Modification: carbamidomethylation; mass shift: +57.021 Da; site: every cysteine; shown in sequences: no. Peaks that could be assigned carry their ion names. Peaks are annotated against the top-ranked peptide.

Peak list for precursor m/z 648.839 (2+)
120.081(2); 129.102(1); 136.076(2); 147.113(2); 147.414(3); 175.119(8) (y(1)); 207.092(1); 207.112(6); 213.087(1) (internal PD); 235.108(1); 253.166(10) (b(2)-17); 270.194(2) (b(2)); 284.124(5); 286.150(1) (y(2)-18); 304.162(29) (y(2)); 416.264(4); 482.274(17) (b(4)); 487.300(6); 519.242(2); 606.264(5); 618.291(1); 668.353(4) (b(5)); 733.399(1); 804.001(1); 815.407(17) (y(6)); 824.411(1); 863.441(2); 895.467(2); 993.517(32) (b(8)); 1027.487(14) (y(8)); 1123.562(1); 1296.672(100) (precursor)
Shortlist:
#1 IRPDWPIDER [confident]
PTMs: none
Chemical formula: C58H89N17O17
Intensity explained: 83%
Bonds covered: 5 of 9
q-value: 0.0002
Taxon: Trichoplusia ni

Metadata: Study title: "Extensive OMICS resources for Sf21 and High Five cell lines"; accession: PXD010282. Species listed for the study: Spodoptera frugiperda and Trichoplusia ni. The sample: strain: High Five; material: cells; extract: tryptic peptides, high pH reversed-phase prefractionated; method: MaxQuant Andromeda peak list, HCD FTMS. The digest was prepared with trypsin. The software merged each recognised isotope cluster into one peak at charge 1.